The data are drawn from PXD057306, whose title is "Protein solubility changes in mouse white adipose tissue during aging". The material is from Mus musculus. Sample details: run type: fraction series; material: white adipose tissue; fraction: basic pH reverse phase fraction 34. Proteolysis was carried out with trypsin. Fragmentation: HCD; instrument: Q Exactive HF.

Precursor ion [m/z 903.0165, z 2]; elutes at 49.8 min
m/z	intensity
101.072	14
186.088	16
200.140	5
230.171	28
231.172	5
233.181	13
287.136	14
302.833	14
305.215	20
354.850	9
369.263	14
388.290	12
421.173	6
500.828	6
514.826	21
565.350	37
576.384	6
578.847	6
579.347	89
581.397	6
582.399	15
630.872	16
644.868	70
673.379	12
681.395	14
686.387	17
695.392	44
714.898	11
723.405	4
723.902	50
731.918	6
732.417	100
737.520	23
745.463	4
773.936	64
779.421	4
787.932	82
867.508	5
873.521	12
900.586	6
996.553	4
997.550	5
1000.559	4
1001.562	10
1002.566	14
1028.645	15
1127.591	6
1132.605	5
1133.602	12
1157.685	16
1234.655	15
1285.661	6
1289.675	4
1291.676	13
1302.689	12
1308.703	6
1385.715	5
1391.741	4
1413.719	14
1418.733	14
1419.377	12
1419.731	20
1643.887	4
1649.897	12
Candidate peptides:
  [TMTpro]-K[TMTpro]YQEMTGQVL | 99%
Mods: a TMTpro tag on the N-terminus and a TMTpro tag on K1
Formula: C68[13C]14H135N15[15N]4O23S
Theoretical neutral mass: 1804.0050 Da
Explained intensity: 35%
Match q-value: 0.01
Species: Mus musculus
Precursor neutral mass: 1804.018 Da
Stretches of unproven order: V9-L10
Fragment matches:
y2 231.17
b1 737.52
b2 900.59
b3 1028.65
b4 1157.69
b5^2+ 644.87
b6^2+ 695.39
b7^2+ 723.90
b8^2+ 787.93
b6-H2O^2+ 686.39
b7-H2O^2+ 714.90
b8-NH3^2+ 779.42
internal-TGQ 287.14
internal-YQE 421.17
immonium Q 101.07
whole tag 305.22